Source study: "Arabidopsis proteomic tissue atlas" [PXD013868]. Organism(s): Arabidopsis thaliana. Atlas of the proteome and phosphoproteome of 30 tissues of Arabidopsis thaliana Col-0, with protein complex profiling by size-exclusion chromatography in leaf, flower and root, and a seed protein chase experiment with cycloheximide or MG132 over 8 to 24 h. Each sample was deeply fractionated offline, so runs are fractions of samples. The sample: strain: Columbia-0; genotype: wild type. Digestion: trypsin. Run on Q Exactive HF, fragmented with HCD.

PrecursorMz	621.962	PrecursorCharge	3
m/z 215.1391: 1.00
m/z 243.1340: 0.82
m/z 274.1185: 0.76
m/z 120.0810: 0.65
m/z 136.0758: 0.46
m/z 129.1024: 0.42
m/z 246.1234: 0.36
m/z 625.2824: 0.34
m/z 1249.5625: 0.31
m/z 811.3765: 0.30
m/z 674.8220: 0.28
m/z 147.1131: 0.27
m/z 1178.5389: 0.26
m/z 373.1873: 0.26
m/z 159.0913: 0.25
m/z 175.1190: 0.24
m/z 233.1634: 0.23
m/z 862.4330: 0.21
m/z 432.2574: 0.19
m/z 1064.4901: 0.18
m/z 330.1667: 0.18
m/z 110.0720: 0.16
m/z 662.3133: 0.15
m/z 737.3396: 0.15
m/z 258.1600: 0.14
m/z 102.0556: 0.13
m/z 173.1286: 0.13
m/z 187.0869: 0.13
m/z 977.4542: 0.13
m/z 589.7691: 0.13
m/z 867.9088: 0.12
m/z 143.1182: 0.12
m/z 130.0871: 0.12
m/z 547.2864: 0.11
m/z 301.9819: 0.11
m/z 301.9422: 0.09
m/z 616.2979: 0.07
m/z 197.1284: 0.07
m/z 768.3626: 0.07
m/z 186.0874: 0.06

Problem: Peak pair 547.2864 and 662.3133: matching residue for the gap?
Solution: Gap of 115.0269 observed, consistent with residue mass 115.0269 for aspartate (D).

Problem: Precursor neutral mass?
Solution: It comes to 1862.864 Da, via (m/z − 1.00728) × 3.

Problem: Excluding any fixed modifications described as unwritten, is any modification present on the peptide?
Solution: No, none.

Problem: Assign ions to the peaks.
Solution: E immonium at 102.06 | W immonium at 159.09 | y1 at 175.12 | int(AN) at 186.09 | a2 at 215.14 | b2 at 243.13 | int(SW-CO) at 246.12 | int(SW) at 274.12 | b3 at 330.17 | int(SWV) at 373.19 | y3 at 432.26 | y4 at 547.29 | y10++ at 589.77 | y11++ at 625.28 | y5 at 662.31 | y12++ at 674.82 | y14++ at 811.38 | y7 at 862.43 | y8 at 977.45 | y9 at 1064.49 | y10 at 1178.54 | y11 at 1249.56

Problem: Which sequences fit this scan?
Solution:
#1 IESWVANSDSIDDKER (prob. 99%)